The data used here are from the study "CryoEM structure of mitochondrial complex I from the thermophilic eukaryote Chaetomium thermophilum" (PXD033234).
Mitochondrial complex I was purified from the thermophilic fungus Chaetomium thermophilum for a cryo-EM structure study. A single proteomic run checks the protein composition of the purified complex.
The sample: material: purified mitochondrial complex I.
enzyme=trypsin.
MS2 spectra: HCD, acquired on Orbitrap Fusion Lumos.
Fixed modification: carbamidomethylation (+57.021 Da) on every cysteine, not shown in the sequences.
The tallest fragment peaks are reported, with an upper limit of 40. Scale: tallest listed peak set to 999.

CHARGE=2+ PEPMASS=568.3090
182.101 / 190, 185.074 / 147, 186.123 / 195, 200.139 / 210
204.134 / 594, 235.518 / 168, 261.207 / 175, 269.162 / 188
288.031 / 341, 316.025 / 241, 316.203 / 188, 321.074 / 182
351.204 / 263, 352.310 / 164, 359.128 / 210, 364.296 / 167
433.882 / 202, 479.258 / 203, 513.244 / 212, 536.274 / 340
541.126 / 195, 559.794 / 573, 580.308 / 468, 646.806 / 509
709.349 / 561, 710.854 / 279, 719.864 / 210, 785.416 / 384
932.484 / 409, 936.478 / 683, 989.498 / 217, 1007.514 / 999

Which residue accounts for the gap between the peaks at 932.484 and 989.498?
The distance between the peaks is 57.014, which fits the residue mass of glycine (G), 57.021.

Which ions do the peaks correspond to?
y2 +GK = 204.134; y3 +F = 351.204; y5 +GA = 479.258; y6 +T = 580.308; y7 +E = 709.349; y9 +NL = 936.478; y10 +A = 1007.514; b2 +KA = 200.139; b8 = 785.416; b9 +F = 932.484; b10 +G = 989.498; y2-H2O = 186.123; parent-NH3²⁺ = 559.794

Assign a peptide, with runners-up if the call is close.
KANLETGAFGK
Match probability: 99%
Runners-up: n/a

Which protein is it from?
Nucleoporin NUP53 (NUP53, G0S156, Chaetomium thermophilum), residues 40 to 50.

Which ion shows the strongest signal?
Peak m/z 1007.514 -> y10: the last 10 residues (ANLETGAFGK), charge 1+.

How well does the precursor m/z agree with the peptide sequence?
Error in ppm: +0.1 (calculated m/z 568.3089).